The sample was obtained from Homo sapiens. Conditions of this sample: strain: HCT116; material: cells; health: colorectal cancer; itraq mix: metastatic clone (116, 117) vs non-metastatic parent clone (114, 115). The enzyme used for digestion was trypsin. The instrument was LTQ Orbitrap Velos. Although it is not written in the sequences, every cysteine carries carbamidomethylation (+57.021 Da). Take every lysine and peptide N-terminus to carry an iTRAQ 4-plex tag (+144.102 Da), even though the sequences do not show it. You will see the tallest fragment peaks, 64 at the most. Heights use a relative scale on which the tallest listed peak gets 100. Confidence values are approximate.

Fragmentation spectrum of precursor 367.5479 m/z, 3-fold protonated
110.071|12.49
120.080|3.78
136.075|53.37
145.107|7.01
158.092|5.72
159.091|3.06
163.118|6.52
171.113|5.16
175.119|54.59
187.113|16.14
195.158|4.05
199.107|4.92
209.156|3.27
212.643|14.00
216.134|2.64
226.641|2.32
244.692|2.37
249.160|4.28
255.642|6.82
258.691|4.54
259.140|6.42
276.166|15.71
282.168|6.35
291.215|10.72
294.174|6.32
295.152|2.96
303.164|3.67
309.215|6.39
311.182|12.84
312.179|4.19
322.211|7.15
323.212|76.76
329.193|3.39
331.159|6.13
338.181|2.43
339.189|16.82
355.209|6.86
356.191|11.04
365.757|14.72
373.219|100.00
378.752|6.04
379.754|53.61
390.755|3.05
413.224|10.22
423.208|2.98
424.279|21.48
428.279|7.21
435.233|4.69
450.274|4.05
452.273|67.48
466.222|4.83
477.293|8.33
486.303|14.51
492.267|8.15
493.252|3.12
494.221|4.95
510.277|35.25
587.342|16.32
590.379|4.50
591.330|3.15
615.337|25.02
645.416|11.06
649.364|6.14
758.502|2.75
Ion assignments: 175.12 (y1), 276.17 (y2), 373.22 (y3), 187.11 (y3^2), 486.30 (y4), 649.36 (y5), 282.17 (b1), 339.19 (b2), 452.27 (b3), 226.64 (b3^2), 615.34 (b4), 158.09 (y1-NH3), 259.14 (y2-NH3), 355.21 (y3-H2O), 356.19 (y3-NH3), 424.28 (a3), 587.34 (a4), 171.11 (internal GL), 199.11 (internal PT), 110.07 (imm. H), 136.08 (imm. Y)
Match: HGLYLPTR
Confidence: 99%
Not ruled out: -
Modifications: only the fixed ones
Formula: C48[13C]3H81N14[15N]O12
Calculated mass: 1099.6260 Da
Error: -3.8 ppm
Cleavages seen: 7 of 7
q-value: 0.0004
From protein: Fatty acid synthase (FASN, P49327)
Residues: 1044-1051
Species: Homo sapiens
Neutral mass: 1099.622 Da